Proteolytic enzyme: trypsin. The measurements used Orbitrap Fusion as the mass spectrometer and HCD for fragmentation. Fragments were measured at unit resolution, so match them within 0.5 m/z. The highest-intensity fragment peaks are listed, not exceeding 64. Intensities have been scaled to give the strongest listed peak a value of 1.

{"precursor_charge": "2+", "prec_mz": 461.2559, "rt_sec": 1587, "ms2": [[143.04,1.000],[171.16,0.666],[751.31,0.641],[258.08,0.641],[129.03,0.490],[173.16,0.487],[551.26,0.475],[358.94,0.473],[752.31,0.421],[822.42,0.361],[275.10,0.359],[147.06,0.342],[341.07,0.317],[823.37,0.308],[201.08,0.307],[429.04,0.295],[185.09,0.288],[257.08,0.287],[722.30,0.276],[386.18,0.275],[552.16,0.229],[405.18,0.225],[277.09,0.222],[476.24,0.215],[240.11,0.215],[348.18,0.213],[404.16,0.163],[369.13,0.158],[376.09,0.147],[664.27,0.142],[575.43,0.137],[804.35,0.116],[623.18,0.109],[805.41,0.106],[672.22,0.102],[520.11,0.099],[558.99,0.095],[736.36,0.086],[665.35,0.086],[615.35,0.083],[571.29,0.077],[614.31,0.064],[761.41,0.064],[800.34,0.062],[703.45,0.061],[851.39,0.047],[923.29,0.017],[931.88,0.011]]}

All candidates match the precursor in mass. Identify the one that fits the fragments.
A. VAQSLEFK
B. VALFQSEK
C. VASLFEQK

Select C (VASLFEQK).

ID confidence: confident, 99%
Interpreted peaks: y1 at 147.06, y2 at 275.10, y3 at 404.16, y4 at 551.26, y5 at 664.27, y6 at 751.31, y6^2 at 376.09, y7 at 822.42, b2 at 171.16, b3 at 258.08, y1-H2O at 129.03, y2-H2O at 257.08, y3-H2O at 386.18, y7-H2O at 804.35, b3-H2O at 240.11, a2 at 143.04, y4 iso1 at 552.16